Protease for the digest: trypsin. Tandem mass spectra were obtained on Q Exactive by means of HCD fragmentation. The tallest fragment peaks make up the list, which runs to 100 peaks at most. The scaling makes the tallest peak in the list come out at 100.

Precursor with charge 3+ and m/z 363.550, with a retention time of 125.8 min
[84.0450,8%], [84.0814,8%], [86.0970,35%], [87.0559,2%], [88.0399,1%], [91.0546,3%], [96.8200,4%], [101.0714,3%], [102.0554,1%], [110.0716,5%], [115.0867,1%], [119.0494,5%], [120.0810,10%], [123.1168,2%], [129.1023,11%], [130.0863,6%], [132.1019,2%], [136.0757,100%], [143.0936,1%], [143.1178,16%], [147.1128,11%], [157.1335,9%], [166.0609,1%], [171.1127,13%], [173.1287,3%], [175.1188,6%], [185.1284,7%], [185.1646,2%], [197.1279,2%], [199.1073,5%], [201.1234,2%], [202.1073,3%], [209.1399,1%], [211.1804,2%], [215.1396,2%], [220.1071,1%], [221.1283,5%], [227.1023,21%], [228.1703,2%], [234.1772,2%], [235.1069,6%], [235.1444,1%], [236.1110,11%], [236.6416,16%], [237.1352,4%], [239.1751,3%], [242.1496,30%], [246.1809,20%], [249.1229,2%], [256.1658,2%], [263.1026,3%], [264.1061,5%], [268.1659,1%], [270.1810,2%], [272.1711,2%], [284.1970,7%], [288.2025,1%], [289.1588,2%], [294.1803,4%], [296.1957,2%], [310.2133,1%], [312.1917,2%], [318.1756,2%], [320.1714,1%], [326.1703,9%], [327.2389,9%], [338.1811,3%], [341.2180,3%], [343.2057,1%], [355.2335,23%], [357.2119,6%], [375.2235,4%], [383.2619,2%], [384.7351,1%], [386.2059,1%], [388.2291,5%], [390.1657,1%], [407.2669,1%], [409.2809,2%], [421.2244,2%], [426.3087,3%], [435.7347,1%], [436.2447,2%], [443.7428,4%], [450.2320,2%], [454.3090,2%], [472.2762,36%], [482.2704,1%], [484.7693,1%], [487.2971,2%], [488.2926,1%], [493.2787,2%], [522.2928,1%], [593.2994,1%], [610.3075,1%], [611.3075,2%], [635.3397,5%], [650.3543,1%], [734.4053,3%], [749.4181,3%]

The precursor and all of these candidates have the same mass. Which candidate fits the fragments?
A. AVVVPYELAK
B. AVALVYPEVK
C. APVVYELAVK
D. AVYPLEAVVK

The answer is B, AVALVYPEVK. Tally of matched b and y ions: 3 for A, 11 for B, 3 for C and 4 for D.

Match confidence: 0.99
Fragment assignments:
imm. E-18 84.0450
imm. K-17 84.0814
imm. L/I 86.0970
imm. E 102.0554
y1-18 129.1023
y1-17 130.0863
imm. Y 136.0757
a2 143.1178
y1 147.1128
int(AL-28) 157.1335
b2 171.1127
int(AL) 185.1284
int(PE-28) 199.1073
int(PE) 227.1023
y2-18 228.1703
y4^2 236.6416
b3 242.1496
y2 246.1809
int(VAL) 284.1970
y5^2 318.1756
int(PEV) 326.1703
a4 327.2389
b4 355.2335
y3-18 357.2119
y3 375.2235
int(VALV) 383.2619
int(YPE) 390.1657
y4 472.2762
y5 635.3397
y6 734.4053